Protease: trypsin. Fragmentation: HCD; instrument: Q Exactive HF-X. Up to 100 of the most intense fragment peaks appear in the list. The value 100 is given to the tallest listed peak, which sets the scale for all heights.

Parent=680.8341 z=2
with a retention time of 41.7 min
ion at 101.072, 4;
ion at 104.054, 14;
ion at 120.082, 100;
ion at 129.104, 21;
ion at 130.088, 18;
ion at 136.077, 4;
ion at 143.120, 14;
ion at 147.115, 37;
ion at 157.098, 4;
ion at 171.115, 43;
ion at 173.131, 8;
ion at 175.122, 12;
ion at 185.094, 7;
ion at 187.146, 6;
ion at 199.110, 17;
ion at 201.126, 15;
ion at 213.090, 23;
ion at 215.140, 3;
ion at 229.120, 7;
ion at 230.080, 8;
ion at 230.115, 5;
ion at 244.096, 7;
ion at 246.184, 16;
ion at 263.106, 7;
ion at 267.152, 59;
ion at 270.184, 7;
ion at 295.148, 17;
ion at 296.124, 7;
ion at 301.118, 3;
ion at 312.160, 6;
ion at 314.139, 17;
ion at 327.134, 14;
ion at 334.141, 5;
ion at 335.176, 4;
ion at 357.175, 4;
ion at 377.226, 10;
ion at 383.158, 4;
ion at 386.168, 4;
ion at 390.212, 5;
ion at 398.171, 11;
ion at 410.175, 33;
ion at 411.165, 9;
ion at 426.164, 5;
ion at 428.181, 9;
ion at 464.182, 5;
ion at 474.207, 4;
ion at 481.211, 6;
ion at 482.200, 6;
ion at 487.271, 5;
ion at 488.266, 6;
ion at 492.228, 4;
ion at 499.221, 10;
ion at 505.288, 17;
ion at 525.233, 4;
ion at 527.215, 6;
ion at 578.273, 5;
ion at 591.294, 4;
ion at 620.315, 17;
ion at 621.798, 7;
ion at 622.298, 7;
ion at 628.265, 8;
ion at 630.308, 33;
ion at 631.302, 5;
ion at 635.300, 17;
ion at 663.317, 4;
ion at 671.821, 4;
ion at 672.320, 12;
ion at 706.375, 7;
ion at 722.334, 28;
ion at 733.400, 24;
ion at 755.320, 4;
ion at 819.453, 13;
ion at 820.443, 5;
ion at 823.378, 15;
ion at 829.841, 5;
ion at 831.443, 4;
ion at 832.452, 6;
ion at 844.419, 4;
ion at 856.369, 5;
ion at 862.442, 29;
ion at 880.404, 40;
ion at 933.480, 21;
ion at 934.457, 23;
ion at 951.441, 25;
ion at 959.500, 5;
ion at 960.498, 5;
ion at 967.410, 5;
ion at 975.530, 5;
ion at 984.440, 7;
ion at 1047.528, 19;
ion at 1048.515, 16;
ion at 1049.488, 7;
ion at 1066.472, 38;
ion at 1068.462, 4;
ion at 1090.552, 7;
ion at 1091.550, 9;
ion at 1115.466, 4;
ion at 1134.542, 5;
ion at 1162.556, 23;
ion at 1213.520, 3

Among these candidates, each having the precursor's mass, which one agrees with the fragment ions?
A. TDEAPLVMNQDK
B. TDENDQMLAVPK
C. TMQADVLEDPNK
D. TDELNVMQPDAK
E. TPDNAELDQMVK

Pick E, TPDNAELDQMVK.

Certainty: 0.99
Annotated peaks:
147.12	y1 +K
246.18	y2 +V
377.23	y3 +M
505.29	y4 +Q
620.32	y5 +D
733.40	y6 +L
862.44	y7 +E
933.48	y8 +A
1047.53	y9 +N
1162.56	y10 +D
630.31	y11^2 +P
199.11	b2 +TP
314.14	b3 +D
428.18	b4 +N
499.22	b5 +A
628.27	b6 +E
984.44	b9 +LDQ
129.10	y1-H2O
130.09	y1-NH3
621.80	y11-NH3^2
410.18	b4-H2O
481.21	b5-H2O
967.41	b9-NH3
171.12	a2
671.82	prec-H2O^2
672.32	prec-NH3^2
301.12	internal DNA
327.13	internal PDN
398.17	internal PDNA
474.21	internal DQMV
527.22	internal PDNAE
101.07	Q immonium
104.05	M immonium
622.30	y11-NH3^2 13C
Likely co-fragmented peptide: FFDAGTSGGMSGAR/2 at m/z 680.81, with y1 175.12, b2 295.15, y4 390.21, y7 635.30, y8 722.33, y9 823.38, y10 880.40, y11 951.44, y12 1066.47, b12 1115.47